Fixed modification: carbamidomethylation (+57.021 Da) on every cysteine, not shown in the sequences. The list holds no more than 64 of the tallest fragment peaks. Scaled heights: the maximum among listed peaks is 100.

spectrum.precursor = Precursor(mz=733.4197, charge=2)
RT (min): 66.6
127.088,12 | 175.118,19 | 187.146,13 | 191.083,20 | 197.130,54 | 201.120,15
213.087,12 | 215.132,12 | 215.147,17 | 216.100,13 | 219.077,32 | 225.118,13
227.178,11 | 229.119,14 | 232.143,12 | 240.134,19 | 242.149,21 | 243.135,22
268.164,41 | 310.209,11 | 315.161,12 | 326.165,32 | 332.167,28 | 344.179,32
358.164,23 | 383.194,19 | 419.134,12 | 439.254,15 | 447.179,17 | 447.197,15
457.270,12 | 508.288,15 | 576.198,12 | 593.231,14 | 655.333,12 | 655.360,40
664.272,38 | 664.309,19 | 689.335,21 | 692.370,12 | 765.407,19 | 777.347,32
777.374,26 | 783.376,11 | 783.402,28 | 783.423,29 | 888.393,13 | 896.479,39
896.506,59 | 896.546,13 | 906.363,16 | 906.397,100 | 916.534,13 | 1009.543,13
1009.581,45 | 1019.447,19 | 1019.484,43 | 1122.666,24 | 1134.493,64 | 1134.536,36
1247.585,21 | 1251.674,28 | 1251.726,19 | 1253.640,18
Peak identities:
896.51: y7
197.13: b2-18
1009.58: y8
655.36: y5
344.18: b3
326.17: b3-18
783.42: y6
1122.67: y9
175.12: y1
1251.73: y10
439.25: b4-18
508.29: y4
187.15: a2
457.27: b4
Proposed sequence: LTELILQFYGIR - firm
PTMs: none
Molecular formula: C70H112N16O18
Calculated monoisotopic mass: 1464.8341 Da
Error: -6.3 ppm
Explained intensity: 27%
Bond coverage: 8 of 11
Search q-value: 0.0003
Measured neutral mass: 1464.825 Da
Stretches of unproven order: L1-T2, Y9-I11

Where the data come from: Sample from Mus musculus. Sample details: material: testis; genotype: pAcr-EGFP transgenic; extract: anti-GFP immunoprecipitation. Proteolysis: trypsin. Run on TripleTOF 5600.